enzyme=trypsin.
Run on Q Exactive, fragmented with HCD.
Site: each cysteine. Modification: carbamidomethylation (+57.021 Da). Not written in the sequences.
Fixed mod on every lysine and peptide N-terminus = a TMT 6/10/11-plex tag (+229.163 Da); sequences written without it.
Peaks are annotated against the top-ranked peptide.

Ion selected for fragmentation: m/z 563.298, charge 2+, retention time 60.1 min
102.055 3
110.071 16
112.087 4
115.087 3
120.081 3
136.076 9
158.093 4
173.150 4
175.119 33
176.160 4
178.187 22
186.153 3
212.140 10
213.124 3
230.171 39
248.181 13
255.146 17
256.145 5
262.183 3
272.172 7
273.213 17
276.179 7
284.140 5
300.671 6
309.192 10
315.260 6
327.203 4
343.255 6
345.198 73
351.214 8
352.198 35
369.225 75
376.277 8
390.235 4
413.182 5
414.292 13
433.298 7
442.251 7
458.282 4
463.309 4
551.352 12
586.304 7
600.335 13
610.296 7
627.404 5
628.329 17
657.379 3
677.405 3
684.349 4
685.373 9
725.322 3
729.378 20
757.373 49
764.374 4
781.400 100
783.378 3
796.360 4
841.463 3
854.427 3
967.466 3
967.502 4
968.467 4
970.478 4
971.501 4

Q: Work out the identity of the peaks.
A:
175.12: y1 +R
272.17: y2 +P
369.23: y3 +P
684.35: y5 +WE
781.40: y6 +P
345.20: b1 +D
442.25: b2 +P
628.33: b3 +W
757.37: b4 +E
854.43: b5 +P
158.09: y1-NH3
255.15: y2-NH3
351.21: y3-H2O
352.20: y3-NH3
764.37: y6-NH3
600.34: a3
729.38: a4
256.15: internal PW-CO
284.14: internal PW
413.18: internal PWE
102.06: E immonium
112.09: R-NH3 immonium
230.17: intact tag

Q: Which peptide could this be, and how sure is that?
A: DPWEPPR
Match confidence: very strong